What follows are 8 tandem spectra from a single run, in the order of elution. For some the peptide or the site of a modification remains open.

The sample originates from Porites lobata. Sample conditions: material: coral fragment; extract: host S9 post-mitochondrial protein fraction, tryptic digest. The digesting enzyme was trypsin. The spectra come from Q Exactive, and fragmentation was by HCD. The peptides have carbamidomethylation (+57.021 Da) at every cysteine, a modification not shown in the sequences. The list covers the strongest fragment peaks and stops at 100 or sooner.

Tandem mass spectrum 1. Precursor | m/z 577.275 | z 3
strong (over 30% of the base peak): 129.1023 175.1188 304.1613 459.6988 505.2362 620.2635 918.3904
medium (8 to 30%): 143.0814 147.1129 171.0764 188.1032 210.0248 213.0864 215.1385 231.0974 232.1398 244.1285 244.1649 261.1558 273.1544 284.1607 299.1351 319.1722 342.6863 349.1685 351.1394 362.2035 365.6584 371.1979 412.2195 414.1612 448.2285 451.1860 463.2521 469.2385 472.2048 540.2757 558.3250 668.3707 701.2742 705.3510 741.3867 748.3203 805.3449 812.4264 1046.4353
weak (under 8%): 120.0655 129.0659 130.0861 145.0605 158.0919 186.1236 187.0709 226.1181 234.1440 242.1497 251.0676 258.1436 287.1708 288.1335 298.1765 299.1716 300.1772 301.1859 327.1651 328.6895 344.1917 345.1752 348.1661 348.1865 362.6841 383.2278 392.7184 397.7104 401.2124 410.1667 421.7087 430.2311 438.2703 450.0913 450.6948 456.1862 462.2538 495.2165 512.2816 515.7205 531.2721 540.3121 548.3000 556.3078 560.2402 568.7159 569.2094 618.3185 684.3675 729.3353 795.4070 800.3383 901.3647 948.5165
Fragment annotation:
int GA	129.0659
int P[Oxidation]G-CO	143.0814
b2+	145.0605
y1-NH3+	158.0919
int P[Oxidation]G	171.0764
y1+	175.1188
int GK	186.1236
int GE	187.0709
y2+	232.1398
int KP[Oxidation]	242.1497
b3+	273.1544
int P[Oxidation]GL	284.1607
int P[Oxidation]GQ	299.1351
int GKP[Oxidation]	299.1716
y3+	319.1722
b7++	342.6863
b8-NH3++	362.6841
y7-H2O++	365.6584
b8++	371.1979
b9-H2O++	397.7104
int P[Oxidation]GLQ	412.2195
int P[Oxidation]GQD	414.1612
y9-H2O++	450.6948
y9-NH3++	451.1860
y9++	459.6988
int P[Oxidation]GLQG	469.2385
y10++	495.2165
y5+	505.2362
int P[Oxidation]GLQGA	540.2757
b6+	556.3078
y6+	620.2635
b7+	684.3675
y15++	729.3353
b8+	741.3867
y7+	748.3203
y8+	805.3449
b9+	812.4264
y9-NH3+	901.3647
y9+	918.3904
Candidates:
1. SGKP[Oxidation]GLQGAP[Oxidation]GQDGESGR - 0.70
Measured neutral mass: 1728.803 Da

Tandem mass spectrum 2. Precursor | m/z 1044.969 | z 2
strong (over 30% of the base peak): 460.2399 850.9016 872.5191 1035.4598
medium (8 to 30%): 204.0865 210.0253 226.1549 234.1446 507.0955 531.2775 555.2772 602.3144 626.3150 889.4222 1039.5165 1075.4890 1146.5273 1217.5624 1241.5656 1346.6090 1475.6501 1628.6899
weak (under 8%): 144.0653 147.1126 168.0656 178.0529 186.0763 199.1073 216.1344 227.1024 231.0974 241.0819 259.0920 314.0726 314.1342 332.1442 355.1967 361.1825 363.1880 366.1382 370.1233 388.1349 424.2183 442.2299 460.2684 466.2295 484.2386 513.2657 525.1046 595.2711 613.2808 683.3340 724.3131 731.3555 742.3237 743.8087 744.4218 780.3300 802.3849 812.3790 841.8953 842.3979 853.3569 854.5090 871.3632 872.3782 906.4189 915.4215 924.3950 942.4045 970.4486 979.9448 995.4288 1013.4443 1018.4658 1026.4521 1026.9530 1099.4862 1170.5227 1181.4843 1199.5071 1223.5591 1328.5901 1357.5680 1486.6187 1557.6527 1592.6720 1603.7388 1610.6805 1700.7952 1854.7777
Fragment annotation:
y1+	147.1126
int EP-CO	199.1073
y2-H2O+	216.1344
int PK	226.1549
int EP	227.1024
a2+	231.0974
y2+	234.1446
b2-H2O+	241.0819
b2+	259.0920
int PES	314.1342
int EPK	355.1967
y3+	363.1880
b3-H2O+	370.1233
b3+	388.1349
y4-H2O+	442.2299
y4+	460.2399
int EEPK	484.2386
y5-H2O+	513.2657
y5+	531.2775
int PKEEA	555.2772
b5-H2O+	595.2711
y6+	602.3144
b5+	613.2808
int PKEEAA	626.3150
b6-H2O+	724.3131
y7+	731.3555
b6+	742.3237
b14++	743.8087
y17-H2O++	841.8953
y17-H2O++ isotope	842.3979
y17++	850.9016
b7-H2O+	853.3569
b7+	871.3632
y9+	889.4222
y18-H2O++	906.4189
y18++	915.4215
b8-H2O+	924.3950
b8+	942.4045
y19++	979.9448
b9-H2O+	995.4288
b9+	1013.4443
y10+	1018.4658
parent-H2O++	1035.4598
y11+	1075.4890
y12+	1146.5273
b11-H2O+	1181.4843
b11+	1199.5071
y13+	1217.5624
y14-H2O+	1328.5901
y14+	1346.6090
b13+	1357.5680
y15+	1475.6501
b14+	1486.6187
b15+	1557.6527
y16+	1603.7388
b16-H2O+	1610.6805
b16+	1628.6899
y17+	1700.7952
b18+	1854.7777
Candidates:
1. EEEPKEEAAGESAEAAPESK with an M+1 precursor - 0.99
Elemental formula: C85H134N22O39; Bond coverage: 18 of 19; Measured neutral mass: 2087.923 Da (M+1 peak)

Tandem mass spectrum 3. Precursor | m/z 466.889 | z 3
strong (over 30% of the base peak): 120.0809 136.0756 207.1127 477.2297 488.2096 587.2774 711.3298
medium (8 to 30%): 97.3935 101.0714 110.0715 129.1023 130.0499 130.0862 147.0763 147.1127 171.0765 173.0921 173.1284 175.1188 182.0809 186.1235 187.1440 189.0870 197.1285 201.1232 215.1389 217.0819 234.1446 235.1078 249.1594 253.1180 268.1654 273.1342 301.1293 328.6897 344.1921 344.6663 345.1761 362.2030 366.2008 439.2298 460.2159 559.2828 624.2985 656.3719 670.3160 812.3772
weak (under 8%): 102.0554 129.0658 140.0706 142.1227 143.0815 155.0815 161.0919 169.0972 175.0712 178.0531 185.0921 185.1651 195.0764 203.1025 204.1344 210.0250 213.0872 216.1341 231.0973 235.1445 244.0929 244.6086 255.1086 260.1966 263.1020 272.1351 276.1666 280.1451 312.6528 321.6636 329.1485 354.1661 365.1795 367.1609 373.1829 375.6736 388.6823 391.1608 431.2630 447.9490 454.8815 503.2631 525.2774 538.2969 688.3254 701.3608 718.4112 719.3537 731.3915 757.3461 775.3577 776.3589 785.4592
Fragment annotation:
imm. Q	101.0714
imm. E	102.0554
imm. F	120.0809
y1-H2O+	129.1023
y1-NH3+	130.0862
y1+	147.1127
y3-NH3++	173.0921
y2-H2O+	216.1341
y2+	234.1446
b4++	244.6086
b2-NH3+	255.1086
b2+	272.1351
y5++	312.6528
y3-H2O+	344.1921
b6++	344.6663
y3-NH3+	345.1761
y3+	362.2030
int RSE	373.1829
int FDQ	391.1608
a4+	460.2159
y4+	477.2297
b4+	488.2096
a5+	559.2828
b5+	587.2774
y5+	624.2985
b6-H2O+	670.3160
b6+	688.3254
y6+	711.3298
b7-H2O+	757.3461
b7+	775.3577
y7+	812.3772
Candidates:
1. DRSEVTSFDQSK - 0.99
Elemental formula: C57H91N17O24; Bond coverage: 9 of 11; Measured neutral mass: 1397.645 Da; Peptide ends: one end was not made by the enzyme

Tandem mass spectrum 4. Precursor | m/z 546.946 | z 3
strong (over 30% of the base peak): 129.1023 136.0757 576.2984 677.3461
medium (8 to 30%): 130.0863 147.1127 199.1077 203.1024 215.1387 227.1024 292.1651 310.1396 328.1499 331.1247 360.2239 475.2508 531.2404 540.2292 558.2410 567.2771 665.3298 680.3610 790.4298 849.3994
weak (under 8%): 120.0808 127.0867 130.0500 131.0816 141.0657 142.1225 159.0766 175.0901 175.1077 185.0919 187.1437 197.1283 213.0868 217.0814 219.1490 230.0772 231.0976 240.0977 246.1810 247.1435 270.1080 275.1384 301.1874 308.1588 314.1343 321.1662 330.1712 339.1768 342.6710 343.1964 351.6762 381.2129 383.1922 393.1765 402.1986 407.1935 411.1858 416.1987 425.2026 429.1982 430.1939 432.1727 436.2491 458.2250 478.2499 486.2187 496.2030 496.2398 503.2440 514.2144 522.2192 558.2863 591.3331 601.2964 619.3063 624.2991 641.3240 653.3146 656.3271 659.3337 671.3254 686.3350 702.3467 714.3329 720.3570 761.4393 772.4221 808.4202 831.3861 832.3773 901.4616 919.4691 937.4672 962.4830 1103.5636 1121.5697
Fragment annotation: no assignments
Candidates: not identified
Measured neutral mass: 1637.816 Da

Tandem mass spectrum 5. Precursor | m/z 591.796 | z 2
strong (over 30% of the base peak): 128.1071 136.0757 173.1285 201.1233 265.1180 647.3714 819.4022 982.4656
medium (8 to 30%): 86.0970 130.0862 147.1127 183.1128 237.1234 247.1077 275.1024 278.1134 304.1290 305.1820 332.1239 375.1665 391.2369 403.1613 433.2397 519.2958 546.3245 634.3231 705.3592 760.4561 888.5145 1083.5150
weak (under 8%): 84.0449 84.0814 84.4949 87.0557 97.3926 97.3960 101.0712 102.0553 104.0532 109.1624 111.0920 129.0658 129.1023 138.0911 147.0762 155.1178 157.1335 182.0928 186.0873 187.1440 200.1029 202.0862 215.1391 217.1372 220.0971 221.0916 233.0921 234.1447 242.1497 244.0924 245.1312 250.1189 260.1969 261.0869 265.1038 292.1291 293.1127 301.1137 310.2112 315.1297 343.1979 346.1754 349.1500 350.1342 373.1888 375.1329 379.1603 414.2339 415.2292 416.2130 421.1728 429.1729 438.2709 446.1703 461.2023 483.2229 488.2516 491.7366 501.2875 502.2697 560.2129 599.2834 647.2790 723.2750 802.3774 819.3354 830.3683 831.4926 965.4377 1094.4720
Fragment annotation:
imm. Q-NH3	84.0449
imm. K-NH3	84.0814
imm. L/I	86.0970
imm. N	87.0557
imm. Q	101.0712
imm. M	104.0532
y1-H2O+	129.1023
y1-NH3+	130.0862
imm. Y	136.0757
y1+	147.1127
a2+	173.1285
b2-H2O+	183.1128
int NA	186.0873
b2+	201.1233
int MI-CO	217.1372
int TY-CO	237.1234
int N[Deamidated]Q	244.0924
int MI	245.1312
int TY-H2O	247.1077
int YN-CO	250.1189
y2+	260.1969
int TY	265.1180
int YN	278.1134
int NAN[Deamidated]	301.1137
int AN[Deamidated]Q	315.1297
b3-H2O+	346.1754
int YNA	349.1500
int QMI	373.1888
int N[Deamidated]QM	375.1329
int TYN	379.1603
y3+	391.2369
int NAN[Deamidated]Q	429.1729
int AN[Deamidated]QM	446.1703
b4-NH3+	461.2023
y8-NH3++	483.2229
y8++	491.7366
y4-H2O+	501.2875
y4-NH3+	502.2697
y4+	519.2958
y5+	634.3231
y6+	705.3592
y7-NH3+	802.3774
y7+	819.4022
y8-NH3+	965.4377
y8+	982.4656
y9+	1083.5150
Candidates:
1. VTYNAN[Deamidated]QMIK - 0.99
Elemental formula: C51H83N13O17S; Bond coverage: 9 of 9; Measured neutral mass: 1181.577 Da

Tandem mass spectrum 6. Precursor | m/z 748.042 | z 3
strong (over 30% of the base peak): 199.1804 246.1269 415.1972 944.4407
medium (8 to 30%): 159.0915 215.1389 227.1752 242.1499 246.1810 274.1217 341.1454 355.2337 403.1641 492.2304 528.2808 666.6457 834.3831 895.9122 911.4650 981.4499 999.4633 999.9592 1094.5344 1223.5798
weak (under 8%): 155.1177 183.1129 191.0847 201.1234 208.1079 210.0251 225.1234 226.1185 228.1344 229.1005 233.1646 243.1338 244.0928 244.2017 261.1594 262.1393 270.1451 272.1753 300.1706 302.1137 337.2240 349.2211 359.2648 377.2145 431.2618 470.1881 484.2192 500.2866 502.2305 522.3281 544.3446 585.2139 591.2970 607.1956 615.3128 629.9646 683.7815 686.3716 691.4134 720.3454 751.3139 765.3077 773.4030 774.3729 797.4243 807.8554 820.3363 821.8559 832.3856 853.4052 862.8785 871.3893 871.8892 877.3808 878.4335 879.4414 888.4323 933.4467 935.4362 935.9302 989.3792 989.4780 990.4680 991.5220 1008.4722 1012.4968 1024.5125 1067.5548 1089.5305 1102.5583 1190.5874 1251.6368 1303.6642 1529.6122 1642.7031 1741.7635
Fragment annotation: no assignments
Candidates: none found
Measured neutral mass: 2241.104 Da

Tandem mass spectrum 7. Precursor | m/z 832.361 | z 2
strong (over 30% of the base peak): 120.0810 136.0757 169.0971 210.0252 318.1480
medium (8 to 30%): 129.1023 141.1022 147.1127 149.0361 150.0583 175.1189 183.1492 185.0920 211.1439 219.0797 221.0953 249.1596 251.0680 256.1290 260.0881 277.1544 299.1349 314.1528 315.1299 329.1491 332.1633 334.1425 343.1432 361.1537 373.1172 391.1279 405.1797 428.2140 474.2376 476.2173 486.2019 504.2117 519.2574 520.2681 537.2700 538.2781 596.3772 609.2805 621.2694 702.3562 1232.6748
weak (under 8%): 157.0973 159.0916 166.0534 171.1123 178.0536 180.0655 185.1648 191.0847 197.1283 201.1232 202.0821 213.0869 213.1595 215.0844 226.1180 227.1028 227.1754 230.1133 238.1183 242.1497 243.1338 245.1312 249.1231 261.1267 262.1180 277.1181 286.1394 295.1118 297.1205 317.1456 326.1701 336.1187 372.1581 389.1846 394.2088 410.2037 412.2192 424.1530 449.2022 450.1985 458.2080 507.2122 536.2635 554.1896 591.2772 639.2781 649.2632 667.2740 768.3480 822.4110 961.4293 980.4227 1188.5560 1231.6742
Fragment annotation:
imm. F	120.0810
y1+	150.0583
b2-H2O+	215.0844
y2+	221.0953
int SPA-H2O	238.1183
int SPA	256.1290
int NSP	299.1349
y3+	318.1480
b3-H2O+	343.1432
b3+	361.1537
int QIM[Oxidation]	389.1846
y4+	405.1797
int M[Oxidation]FE	424.1530
int TFNS	450.1985
b4+	474.2376
b5+	621.2694
y6-NH3+	649.2632
b6+	768.3480
b8-H2O+	980.4227
Candidates:
1. MTQIM[Oxidation]FETFNSPAM - 0.99
Elemental formula: C72H110N16O23S3; Bond coverage: 8 of 13; Measured neutral mass: 1662.707 Da; Peptide ends: one end was not made by the enzyme

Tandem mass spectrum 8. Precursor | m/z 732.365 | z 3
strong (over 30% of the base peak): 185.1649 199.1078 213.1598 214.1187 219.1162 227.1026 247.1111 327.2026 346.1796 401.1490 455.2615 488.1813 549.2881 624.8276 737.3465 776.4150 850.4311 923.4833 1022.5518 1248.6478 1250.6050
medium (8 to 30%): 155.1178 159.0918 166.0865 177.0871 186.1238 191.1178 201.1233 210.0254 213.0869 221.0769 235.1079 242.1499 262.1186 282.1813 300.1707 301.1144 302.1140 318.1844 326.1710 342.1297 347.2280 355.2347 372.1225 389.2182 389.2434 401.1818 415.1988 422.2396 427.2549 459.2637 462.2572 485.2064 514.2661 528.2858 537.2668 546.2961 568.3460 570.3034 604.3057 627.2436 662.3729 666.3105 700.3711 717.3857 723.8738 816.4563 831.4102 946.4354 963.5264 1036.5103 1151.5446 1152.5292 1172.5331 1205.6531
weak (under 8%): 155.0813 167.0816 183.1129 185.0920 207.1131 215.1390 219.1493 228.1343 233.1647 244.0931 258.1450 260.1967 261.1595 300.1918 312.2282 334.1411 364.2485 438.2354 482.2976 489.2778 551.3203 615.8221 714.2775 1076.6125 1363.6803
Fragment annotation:
b2-CH4SO+	183.1129
a2+	219.1162
b2+	247.1111
y2+	260.1967
b3-CH4SO+	282.1813
int VIS	300.1918
int VVI	312.2282
a3+	318.1844
int PEV	326.1710
int DPE	342.1297
b3+	346.1796
y3+	347.2280
int PGMD	401.1490
b4+	459.2637
y4+	462.2572
b5-CH4SO+	482.2976
b5-H2O+	528.2858
b5+	546.2961
y5+	549.2881
y11-H2O++	615.8221
y11++	624.8276
int PGMDPE	627.2436
y6+	662.3729
b7+	700.3711
y7+	776.4150
b8+	831.4102
y8+	923.4833
b9+	946.4354
y9+	1022.5518
b11+	1172.5331
y11+	1248.6478
y12+	1363.6803
Candidates:
1. M[Oxidation]VVISPGMDPEVFNLSDSLK with an M+1 precursor - 0.99
Elemental formula: C96H156N22O32S2; Bond coverage: 15 of 19; Measured neutral mass: 2194.073 Da (M+1 peak)